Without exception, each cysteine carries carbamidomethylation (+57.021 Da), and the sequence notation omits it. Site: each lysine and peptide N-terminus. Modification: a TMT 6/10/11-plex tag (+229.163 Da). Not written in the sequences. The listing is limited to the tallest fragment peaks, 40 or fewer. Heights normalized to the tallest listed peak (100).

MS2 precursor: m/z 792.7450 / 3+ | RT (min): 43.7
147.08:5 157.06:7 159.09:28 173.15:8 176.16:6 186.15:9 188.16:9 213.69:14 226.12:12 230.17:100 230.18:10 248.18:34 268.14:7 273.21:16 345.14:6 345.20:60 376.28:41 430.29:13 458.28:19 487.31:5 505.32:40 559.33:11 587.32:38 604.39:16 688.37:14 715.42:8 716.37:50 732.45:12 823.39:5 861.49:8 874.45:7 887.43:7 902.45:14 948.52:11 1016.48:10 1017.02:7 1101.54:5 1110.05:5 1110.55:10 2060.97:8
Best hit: DLEEWNQRQSEQVEK
Est. probability: 0.99
Precursor error: +0.4 ppm
Organism: Mus musculus
Precursor neutral mass: 2375.213 Da
Residues whose order the peaks leave open: Q7-Q9
Interpreted peaks: 159.09 -> imm(W), 230.17 -> cleaved tag, 345.14 -> internal QSE, 345.20 -> b1, 376.28 -> y1, 430.29 -> a2, 458.28 -> b2, 487.31 -> y2-18, 505.32 -> y2, 559.33 -> a3, 587.32 -> b3, 604.39 -> y3, 688.37 -> a4, 715.42 -> y4-17, 716.37 -> b4, 732.45 -> y4, 861.49 -> y5, 874.45 -> a5, 902.45 -> b5, 948.52 -> y6, 1016.48 -> b6

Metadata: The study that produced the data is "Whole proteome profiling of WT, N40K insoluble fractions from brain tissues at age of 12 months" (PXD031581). The sample was sourced from Mus musculus. Experimental condition: run type: fraction series; material: hippocampus; time: 12 months of age; extract: RIPA-insoluble fraction (8 M urea, 2% SDS); tmt mix: wild type and N40K transgenic; fraction: 29. Cleavage enzyme: trypsin. Spectra were recorded on Q Exactive HF using HCD fragmentation.